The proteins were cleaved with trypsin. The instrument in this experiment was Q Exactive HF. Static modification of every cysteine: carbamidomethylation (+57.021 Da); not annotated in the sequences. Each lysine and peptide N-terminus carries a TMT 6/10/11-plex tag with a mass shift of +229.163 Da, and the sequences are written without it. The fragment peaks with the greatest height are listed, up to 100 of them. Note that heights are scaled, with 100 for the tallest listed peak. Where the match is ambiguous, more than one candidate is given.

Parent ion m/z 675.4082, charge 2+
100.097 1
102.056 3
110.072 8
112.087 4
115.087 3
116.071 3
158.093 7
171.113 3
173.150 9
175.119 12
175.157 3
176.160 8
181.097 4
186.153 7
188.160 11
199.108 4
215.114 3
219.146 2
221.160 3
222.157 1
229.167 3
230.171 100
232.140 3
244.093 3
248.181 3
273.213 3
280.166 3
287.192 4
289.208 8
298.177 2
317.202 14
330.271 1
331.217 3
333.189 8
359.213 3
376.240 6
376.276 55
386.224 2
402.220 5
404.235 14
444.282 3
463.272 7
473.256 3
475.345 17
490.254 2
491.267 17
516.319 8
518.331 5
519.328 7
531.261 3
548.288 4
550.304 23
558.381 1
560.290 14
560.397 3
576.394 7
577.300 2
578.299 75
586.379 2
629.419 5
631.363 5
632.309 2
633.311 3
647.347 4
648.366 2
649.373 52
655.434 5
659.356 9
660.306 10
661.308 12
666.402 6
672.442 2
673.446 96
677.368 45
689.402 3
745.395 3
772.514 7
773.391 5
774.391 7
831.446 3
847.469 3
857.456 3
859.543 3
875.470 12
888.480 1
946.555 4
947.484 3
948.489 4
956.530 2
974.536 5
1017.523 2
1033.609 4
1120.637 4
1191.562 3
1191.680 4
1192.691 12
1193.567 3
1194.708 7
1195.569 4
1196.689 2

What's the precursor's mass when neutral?
Computed: 1348.802 Da. Method: (m/z − 1.00728) × 2.

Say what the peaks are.
* 171.113 = int PT-CO
* 181.097 = int PT-H2O
* 199.108 = int PT
* 230.171 = intact tag
* 280.166 = int VPT-H2O
* 289.208 = a1
* 298.177 = int VPT
* 317.202 = b1
* 376.240 = a2
* 376.276 = y1
* 386.224 = b2-H2O
* 404.235 = b2
* 463.272 = a3
* 473.256 = b3-H2O
* 475.345 = y2
* 491.267 = b3
* 550.304 = a4
* 558.381 = y3-H2O
* 560.290 = b4-H2O
* 576.394 = y3
* 578.299 = b4
* 649.373 = a5
* 655.434 = y4-H2O
* 659.356 = b5-H2O
* 666.402 = prec-H2O^2+
* 673.446 = y4
* 677.368 = b5
* 772.514 = y5
* 847.469 = a7
* 857.456 = b7-H2O
* 859.543 = y6
* 875.470 = b7
* 956.530 = b8-H2O
* 974.536 = b8
* 1033.609 = y8

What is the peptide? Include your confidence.
1. SSSSVPTVK (prob. 99%)

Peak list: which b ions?
b1, b2, b3, b4, b5, b7 and b8.